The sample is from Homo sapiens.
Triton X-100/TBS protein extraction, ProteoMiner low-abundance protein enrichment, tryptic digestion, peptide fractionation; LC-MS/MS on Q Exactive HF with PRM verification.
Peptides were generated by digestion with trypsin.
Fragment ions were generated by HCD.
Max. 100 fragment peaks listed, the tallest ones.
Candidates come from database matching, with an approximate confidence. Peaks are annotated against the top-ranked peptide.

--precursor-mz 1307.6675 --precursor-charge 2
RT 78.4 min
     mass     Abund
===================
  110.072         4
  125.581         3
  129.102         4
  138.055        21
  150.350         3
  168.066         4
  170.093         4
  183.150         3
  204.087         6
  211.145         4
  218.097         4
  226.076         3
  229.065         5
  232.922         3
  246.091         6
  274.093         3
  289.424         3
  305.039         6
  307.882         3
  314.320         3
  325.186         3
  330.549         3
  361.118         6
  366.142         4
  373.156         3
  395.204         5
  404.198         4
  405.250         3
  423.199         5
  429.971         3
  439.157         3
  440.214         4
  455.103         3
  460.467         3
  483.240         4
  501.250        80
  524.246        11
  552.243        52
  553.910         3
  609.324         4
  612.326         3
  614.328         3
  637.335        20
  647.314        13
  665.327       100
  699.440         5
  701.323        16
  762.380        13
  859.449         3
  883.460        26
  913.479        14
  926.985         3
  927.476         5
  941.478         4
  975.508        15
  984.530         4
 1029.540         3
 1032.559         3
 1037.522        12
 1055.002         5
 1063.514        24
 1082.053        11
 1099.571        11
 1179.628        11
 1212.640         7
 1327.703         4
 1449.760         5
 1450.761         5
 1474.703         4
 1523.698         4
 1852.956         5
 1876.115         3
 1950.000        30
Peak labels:
imm H 110.072
y1-H2O 129.102
internal LP-CO 183.150
internal LP 211.145
a4 395.204
y3 404.198
internal LPPP 405.250
b4 423.199
internal DGHE 439.157
y4-H2O 483.240
y4 501.250
a5 524.246
b5 552.243
y5 614.328
a6 637.335
b6-H2O 647.314
b6 665.327
b7 762.380
y8 913.479
y17^2 926.985
b18-H2O^2 941.478
y18^2 975.508
y9 984.530
y11 1212.640
y17 1852.956
y18 1950.000
Peptide: LDGHELPPPIAFDVEAPTTLPPC(+57.02)K
Match confidence: probable
Monoisotopic mass: 2613.3149 Da
Mass error: +2.1 ppm
Explained intensity: 60%
Protein match: Nuclear RNA export factor 1 (NXF1, Q9UBU9)
Residues: 351-374
Observed mass: 2613.320 Da